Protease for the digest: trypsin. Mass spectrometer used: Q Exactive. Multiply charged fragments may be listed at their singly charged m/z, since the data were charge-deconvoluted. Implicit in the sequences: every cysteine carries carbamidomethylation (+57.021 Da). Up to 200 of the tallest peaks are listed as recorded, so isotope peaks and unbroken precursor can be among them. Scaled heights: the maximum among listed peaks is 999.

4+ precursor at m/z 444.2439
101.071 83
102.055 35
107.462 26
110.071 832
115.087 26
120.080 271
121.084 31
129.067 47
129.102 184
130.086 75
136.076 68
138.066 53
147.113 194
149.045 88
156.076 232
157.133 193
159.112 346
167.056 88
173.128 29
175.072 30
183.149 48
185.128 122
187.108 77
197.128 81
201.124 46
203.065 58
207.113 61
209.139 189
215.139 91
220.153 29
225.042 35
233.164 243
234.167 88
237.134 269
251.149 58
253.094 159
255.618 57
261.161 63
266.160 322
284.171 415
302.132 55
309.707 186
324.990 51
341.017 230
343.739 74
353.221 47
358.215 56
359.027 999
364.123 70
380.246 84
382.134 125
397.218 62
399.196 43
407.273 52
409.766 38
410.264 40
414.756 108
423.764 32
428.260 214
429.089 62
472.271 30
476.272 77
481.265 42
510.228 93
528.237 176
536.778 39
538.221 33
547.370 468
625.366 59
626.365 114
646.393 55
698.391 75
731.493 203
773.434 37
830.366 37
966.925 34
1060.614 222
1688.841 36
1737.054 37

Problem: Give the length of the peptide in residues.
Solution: The peptide has 16 residues.

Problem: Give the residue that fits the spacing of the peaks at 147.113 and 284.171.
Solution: The match is histidine (H): gap 137.058, residue mass 137.059.

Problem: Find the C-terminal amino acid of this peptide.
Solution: Lysine [K].

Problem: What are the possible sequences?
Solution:
#1 HVKPIALSVDSVEDHK | 0.99

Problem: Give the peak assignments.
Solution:
- 102.055: E immonium
- 110.071: H immonium
- 129.102: y1-H2O
- 130.086: y1-NH3
- 147.113: y1
- 209.139: a2
- 237.134: b2
- 255.618: y4-H2O++
- 266.160: y2-H2O
- 284.171: y2
- 302.132: int SVD
- 364.123: int EDH-H2O
- 380.246: b7++
- 382.134: int EDH
- 399.196: y3
- 414.756: b8-H2O++
- 423.764: b8++
- 510.228: y4-H2O
- 528.237: y4
- 646.393: b6
- 1060.614: b10

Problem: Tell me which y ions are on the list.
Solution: y1, y2, y3 and y4.

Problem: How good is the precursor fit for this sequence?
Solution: The m/z should be 444.2428 in theory, so the error is +2.5 ppm.

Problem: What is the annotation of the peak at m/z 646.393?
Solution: At m/z 646.393 the ion is b6, which denotes the first 6 residues (HVKPIA), charge 1+.